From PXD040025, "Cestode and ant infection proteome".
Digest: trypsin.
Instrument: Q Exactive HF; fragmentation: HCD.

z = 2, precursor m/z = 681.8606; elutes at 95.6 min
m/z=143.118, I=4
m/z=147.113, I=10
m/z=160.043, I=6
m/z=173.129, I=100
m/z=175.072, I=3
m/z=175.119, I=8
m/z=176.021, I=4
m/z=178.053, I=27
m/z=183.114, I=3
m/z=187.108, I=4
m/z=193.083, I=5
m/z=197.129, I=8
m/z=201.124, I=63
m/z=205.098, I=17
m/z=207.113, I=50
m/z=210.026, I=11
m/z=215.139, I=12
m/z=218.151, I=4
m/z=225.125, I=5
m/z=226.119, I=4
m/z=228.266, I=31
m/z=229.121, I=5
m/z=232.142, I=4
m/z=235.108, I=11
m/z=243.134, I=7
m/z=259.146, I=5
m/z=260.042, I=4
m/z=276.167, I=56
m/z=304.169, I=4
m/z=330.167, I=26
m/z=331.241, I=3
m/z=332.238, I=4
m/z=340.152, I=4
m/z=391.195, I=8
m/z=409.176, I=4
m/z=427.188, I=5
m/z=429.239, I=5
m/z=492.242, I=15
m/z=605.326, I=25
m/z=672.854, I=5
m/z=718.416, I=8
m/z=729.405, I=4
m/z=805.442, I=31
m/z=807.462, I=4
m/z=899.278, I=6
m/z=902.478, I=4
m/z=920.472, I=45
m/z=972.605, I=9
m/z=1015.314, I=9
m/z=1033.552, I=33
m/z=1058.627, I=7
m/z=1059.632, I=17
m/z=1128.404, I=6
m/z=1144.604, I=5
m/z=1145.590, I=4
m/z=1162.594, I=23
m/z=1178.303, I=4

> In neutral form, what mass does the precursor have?
Result 1361.707 Da; calc: (m/z − 1.00728) × 2.

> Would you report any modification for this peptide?
The answer is no.

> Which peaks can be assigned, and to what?
175.119 -> y1; 276.167 -> y2; 391.195 -> y3; 492.242 -> y4; 605.326 -> y5; 718.416 -> y6; 805.442 -> y7; 920.472 -> y8; 1033.552 -> y9; 1162.594 -> y10; 201.124 -> b2; 330.167 -> b3; 183.114 -> b2-H2O; 173.129 -> a2; 672.854 -> prec-H2O(2+); 197.129 -> internal-LT-H2O; 215.139 -> internal-LT; 225.125 -> internal-LE-H2O; 229.121 -> internal-LD; 243.134 -> internal-LE

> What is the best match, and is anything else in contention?
SLELDSLLTDTR
Match probability: 99%
Lower-ranked matches: nothing close

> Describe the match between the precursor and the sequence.
theoretical_mz=681.8592; error=+2.1 ppm.

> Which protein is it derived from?
Laminin subunit alpha (LOC112458083, A0A6J1Q504, Temnothorax curvispinosus), residues 2408 to 2419; number of other genes with the same peptide: 1.